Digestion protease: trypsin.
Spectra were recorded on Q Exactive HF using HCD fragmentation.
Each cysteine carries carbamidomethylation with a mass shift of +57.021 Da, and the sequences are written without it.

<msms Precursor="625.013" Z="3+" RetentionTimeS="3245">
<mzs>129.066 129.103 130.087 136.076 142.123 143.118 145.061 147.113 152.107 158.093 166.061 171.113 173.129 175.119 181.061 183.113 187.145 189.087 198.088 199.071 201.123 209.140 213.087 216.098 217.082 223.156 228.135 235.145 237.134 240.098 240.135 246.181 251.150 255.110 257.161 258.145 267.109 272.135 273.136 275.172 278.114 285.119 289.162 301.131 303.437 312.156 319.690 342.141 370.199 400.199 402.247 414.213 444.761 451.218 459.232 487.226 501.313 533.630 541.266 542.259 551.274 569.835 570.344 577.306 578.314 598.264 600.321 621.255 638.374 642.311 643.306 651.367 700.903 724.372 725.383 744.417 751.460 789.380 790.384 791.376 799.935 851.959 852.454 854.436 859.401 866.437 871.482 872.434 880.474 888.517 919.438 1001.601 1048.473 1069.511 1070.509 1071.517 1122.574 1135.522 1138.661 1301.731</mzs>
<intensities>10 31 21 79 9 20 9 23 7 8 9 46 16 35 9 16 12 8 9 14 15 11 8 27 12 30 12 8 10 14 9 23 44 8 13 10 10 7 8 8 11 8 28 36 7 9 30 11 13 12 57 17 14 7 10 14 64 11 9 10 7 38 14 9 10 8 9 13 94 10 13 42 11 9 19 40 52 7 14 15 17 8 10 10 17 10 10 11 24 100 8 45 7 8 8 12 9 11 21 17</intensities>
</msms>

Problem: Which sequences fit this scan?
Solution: LGSQSVYHLHIHVLGGR (0.99)

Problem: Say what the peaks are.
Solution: 136.08 -> Y immonium, 143.12 -> a2, 145.06 -> internal GS, 158.09 -> y1-NH3, 171.11 -> b2, 175.12 -> y1, 198.09 -> internal SQ-H2O, 209.14 -> internal HV-CO, 216.10 -> internal SQ, 223.16 -> internal HL-CO, 228.14 -> internal LGG, 237.13 -> internal HV, 240.14 -> b3-H2O, 251.15 -> internal HL, 258.15 -> b3, 272.14 -> y3-NH3, 273.14 -> internal YH-CO, 289.16 -> y3, 301.13 -> internal YH, 319.69 -> y6++, 400.20 -> internal VYH, 402.25 -> y4, 414.21 -> internal YHL, 444.76 -> y8++, 501.31 -> y5, 551.27 -> internal YHLH, 569.84 -> y10++, 638.37 -> y6, 651.37 -> y11++, 700.90 -> y12++, 744.42 -> y13++, 751.46 -> y7, 799.94 -> y14-NH3++, 851.96 -> y15++, 852.45 -> y15++ isotope, 872.43 -> b8, 880.47 -> y16++, 888.52 -> y8, 1001.60 -> y9, 1122.57 -> b10, 1138.66 -> y10, 1301.73 -> y11

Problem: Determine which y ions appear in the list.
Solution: y1, y3, y4, y5, y6, y7, y8, y9, y10, y11, y12, y13, y15 and y16.

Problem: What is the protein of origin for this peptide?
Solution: HIT domain-containing protein (SPAG8, A0ABI7X428), residues 152 to 168.